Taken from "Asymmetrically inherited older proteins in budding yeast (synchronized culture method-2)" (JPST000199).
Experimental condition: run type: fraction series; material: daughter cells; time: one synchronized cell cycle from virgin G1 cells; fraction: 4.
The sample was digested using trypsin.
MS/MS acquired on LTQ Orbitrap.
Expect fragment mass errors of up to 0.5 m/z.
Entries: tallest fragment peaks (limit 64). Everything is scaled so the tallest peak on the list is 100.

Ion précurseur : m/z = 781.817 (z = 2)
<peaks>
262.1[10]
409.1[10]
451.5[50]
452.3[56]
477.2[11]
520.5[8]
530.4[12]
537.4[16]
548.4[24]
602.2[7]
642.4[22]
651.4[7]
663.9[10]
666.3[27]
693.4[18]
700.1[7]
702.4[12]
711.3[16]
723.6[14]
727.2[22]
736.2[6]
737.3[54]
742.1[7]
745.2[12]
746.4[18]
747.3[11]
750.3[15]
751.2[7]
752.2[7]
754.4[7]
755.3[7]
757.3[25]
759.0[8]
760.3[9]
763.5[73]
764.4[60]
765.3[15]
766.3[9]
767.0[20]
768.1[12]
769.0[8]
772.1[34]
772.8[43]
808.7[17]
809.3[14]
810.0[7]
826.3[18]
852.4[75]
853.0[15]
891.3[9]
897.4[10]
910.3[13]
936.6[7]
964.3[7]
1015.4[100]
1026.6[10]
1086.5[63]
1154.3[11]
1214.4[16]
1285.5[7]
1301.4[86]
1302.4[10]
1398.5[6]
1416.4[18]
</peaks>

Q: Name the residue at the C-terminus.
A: Residue: lysine (K).

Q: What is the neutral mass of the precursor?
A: Applying (m/z − 1.00728) × 2 yields 1561.619 Da.

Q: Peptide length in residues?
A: Length: 13 residues.

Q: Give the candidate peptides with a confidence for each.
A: TC(+57.02)SQAYDAEQMMK
Confidence: near certain

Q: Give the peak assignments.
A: [(262.1, "b2"), (409.1, "y3"), (477.2, "b4"), (537.4, "y4"), (548.4, "b5"), (651.4, "y11++"), (666.3, "y5"), (693.4, "b6-H2O"), (711.3, "b6"), (737.3, "y6"), (772.8, "precursor-H2O++"), (809.3, "b7-NH3"), (826.3, "b7"), (852.4, "y7"), (897.4, "b8"), (1015.4, "y8"), (1026.6, "b9"), (1086.5, "y9"), (1154.3, "b10"), (1214.4, "y10"), (1285.5, "b11"), (1301.4, "y11"), (1302.4, "y11 isotope"), (1398.5, "b12-H2O"), (1416.4, "b12")]

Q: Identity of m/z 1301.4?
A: m/z 1301.4: y11, the last 11 residues (SQAYDAEQMMK), charge 1+.

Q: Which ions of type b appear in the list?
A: b2, b4, b5, b6, b7, b8, b9, b10, b11 and b12.